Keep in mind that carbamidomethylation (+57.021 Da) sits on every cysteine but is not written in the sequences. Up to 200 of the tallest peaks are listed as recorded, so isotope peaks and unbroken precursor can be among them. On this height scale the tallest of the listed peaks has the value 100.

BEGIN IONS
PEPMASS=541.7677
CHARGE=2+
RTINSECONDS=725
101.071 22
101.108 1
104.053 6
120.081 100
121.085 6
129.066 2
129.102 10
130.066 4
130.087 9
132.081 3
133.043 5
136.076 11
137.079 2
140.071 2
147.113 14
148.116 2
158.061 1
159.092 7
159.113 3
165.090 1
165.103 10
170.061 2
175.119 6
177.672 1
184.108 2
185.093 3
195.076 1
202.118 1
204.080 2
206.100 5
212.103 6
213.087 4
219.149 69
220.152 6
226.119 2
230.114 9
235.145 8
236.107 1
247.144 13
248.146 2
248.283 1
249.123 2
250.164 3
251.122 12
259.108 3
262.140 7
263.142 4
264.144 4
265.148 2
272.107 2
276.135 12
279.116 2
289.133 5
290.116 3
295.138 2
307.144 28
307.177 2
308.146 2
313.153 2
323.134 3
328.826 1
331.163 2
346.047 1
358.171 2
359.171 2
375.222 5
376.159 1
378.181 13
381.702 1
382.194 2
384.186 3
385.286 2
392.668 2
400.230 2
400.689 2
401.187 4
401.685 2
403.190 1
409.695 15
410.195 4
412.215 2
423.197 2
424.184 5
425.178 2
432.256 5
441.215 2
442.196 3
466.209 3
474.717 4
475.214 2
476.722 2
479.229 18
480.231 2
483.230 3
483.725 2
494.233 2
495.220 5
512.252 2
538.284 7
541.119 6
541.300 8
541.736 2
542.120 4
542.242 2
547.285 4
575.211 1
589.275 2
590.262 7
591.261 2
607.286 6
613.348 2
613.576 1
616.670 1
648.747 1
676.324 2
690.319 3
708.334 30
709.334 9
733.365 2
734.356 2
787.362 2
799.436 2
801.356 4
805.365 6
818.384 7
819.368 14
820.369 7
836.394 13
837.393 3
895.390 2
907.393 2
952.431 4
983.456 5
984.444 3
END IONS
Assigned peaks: 147.113 y1, 307.144 y2, 378.181 y3, 479.229 y4, 607.286 y5, 708.334 y6, 836.394 y7, 983.456 y8, 247.144 b2, 129.102 y1-H2O, 130.087 y1-NH3, 289.133 y2-H2O, 290.116 y2-NH3, 589.275 y5-H2O, 590.262 y5-NH3, 295.138 y5-H2O++, 690.319 y6-H2O, 818.384 y7-H2O, 819.368 y7-NH3, 409.695 y7-H2O++, 483.230 y8-H2O++, 483.725 y8-NH3++, 219.149 a2, 202.118 QT-CO internal, 212.103 QT-H2O internal, 230.114 QT internal, 276.135 FQ internal, 313.153 TQT-H2O internal, 331.163 TQT internal, 358.171 QTQ internal, 101.071 immonium Q, 101.108 immonium K, 120.081 immonium F, 133.043 immonium C(cam), 121.085 immonium F 13C, 148.116 y1 13C, 220.152 a2 13C, 248.146 b2 13C, 308.146 y2 13C, 410.195 y7-H2O++ 13C, 480.231 y4 13C, 591.261 y5-NH3 13C, 709.334 y6 13C, 820.369 y7-NH3 13C, 837.393 y7 13C
Peptide candidates: {"VFQTQTACK": "very strong, 99%"}
Mods: only the fixed ones
Monoisotopic mass: 1081.5226 Da
Precursor mass error: -1.6 ppm
Share of listed intensity explained: 64%
Bonds covered: 8 of 8
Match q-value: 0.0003
From protein: Apolipoprotein M (apom, A0A1S3NZG5)
Protein positions: 169-177
Neutral mass: 1081.521 Da
Order not fixed by the main ion series: none

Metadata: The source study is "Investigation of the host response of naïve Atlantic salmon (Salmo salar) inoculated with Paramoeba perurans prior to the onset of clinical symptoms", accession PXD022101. In terms of species, the sample is from Salmo salar. Conditions of this sample: material: blood serum. Peptides were generated by digestion with trypsin. MS2 spectra: HCD, acquired on Q Exactive.